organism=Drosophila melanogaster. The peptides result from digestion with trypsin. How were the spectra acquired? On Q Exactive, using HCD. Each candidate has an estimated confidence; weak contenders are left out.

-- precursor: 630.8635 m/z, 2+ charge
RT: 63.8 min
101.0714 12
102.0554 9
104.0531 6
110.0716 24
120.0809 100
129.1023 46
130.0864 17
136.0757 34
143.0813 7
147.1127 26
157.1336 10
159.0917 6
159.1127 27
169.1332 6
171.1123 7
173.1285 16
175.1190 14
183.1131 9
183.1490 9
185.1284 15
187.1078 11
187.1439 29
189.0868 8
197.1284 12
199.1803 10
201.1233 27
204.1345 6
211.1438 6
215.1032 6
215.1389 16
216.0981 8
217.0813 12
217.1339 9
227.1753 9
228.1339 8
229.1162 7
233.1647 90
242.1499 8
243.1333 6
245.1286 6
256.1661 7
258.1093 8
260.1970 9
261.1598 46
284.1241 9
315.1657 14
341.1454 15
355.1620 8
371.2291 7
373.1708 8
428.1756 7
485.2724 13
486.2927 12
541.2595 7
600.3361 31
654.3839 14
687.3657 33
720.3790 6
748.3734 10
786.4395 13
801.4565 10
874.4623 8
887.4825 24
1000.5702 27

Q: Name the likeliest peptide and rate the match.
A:
1) FILTVSPDQLK - 0.99

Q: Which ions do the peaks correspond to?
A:
  101.0714 imm Q
  120.0809 imm F
  129.1023 y1-H2O
  130.0864 y1-NH3
  147.1127 y1
  159.1127 VS-CO internal
  173.1285 TV-CO internal
  183.1131 TV-H2O internal
  187.1078 VS internal
  187.1439 LT-CO internal
  197.1284 LT-H2O internal
  199.1803 IL-CO internal
  201.1233 TV internal
  215.1389 LT internal
  227.1753 IL internal
  233.1647 a2
  242.1499 QL internal
  260.1970 y2
  261.1598 b2
  341.1454 PDQ internal
  371.2291 y3-NH3
  428.1756 SPDQ internal
  485.2724 y4-H2O
  600.3361 y5
  687.3657 y6
  786.4395 y7
  887.4825 y8
  1000.5702 y9

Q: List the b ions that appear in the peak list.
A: b2.